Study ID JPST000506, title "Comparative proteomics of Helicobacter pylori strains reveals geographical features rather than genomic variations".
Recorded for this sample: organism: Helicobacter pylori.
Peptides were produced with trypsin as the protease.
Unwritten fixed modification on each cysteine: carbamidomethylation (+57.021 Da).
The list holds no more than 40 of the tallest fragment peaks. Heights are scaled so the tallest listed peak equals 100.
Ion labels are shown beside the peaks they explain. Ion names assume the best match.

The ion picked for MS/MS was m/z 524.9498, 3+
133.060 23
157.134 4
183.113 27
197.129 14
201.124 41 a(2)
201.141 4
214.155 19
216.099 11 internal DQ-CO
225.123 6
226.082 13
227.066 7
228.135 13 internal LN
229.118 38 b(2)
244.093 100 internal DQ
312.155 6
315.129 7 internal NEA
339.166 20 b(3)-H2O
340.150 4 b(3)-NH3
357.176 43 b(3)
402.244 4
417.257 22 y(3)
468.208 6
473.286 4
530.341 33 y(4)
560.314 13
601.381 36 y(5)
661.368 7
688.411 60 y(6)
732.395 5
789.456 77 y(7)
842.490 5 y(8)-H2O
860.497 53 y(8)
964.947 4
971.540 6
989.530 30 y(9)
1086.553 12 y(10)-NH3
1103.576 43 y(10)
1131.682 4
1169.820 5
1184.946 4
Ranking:
1) IDQLNEATSAINRK, 99%
Modified residues: none
Elemental formula: C65H113N21O24
Monoisotopic mass: 1571.8267 Da
Error: +0.5 ppm
Intensity explained: 78%
Bonds covered: 10 of 13
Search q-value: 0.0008
Protein: Cag pathogenicity island protein CagA (CagA, A0A097ZNM1)
Species: Helicobacter pylori